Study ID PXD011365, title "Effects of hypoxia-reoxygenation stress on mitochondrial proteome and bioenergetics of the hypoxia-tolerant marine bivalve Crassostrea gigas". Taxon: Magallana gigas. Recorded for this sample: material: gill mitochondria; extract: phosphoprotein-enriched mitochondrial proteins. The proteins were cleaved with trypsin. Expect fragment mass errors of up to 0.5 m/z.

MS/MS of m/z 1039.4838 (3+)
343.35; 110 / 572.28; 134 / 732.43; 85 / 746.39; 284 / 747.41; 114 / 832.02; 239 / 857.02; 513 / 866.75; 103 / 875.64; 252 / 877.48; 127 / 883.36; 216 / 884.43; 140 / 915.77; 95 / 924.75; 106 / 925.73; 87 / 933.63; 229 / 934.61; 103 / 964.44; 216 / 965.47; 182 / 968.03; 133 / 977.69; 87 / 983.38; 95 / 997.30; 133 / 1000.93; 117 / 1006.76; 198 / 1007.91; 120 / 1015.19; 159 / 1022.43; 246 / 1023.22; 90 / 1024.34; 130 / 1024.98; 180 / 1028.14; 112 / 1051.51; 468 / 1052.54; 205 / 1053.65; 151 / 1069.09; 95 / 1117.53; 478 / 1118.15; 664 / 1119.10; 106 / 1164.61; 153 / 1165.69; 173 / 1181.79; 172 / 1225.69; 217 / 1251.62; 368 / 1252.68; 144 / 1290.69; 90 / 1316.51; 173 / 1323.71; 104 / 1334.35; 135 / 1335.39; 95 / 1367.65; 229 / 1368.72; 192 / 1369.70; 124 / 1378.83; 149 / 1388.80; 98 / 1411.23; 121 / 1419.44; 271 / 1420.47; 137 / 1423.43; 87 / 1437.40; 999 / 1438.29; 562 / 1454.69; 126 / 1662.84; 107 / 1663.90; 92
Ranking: {"TSSSSSMSKPGSGSVSPDQASISSMSSTGAVPK": "confident"}
Modifications: none | Mass error: +0.3 ppm | Bonds covered: 18 of 32 | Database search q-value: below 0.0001 | Species: Magallana gigas | Measured neutral mass: 3115.430 Da
Matched peaks:
343.35 y3
572.28 y6
746.39 y8
747.41 y8 M+1
832.02 y17 2+
875.64 y18 2+
877.48 y9
883.36 b9
884.43 b9 M+1
933.63 b20 2+
964.44 y10
968.03 b21-H2O 2+
997.30 y21 2+
1051.51 y11
1052.54 y11 M+1
1069.09 y23 2+
1117.53 y24 2+
1164.61 y12
1181.79 y25 2+
1251.62 y13
1252.68 y13 M+1
1290.69 y27 2+
1323.71 b28 2+
1334.35 y28 2+
1367.65 b15
1368.72 b15 M+1
1378.83 b30-H2O 2+
1437.40 b31 2+
1454.69 b16
1662.84 y17
1663.90 y17 M+1